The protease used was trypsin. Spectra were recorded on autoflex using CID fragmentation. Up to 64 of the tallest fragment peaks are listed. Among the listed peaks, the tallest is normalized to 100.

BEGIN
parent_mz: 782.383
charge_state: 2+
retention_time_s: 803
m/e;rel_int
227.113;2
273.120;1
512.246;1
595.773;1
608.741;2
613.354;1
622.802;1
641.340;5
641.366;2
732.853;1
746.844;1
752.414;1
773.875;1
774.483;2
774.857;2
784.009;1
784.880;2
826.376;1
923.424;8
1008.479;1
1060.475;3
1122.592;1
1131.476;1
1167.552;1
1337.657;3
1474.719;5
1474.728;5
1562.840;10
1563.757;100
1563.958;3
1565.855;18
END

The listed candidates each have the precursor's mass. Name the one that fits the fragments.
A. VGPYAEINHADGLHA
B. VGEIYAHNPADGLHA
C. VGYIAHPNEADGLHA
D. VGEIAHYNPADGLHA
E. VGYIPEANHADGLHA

(C)
Matched b and y ions by option: 6 for A, 6 for B, 11 for C, 6 for D and 7 for E.

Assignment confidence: 99%
Fragment ions: 227.113 -> y2, 512.246 -> y5, 622.802 -> y12 2+, 641.340 -> b6, 732.853 -> y14 2+, 773.875 -> p-NH3 2+, 826.376 -> y8, 923.424 -> y9, 1060.475 -> y10, 1167.552 -> b11, 1337.657 -> b13, 1474.719 -> b14, 1563.757 -> p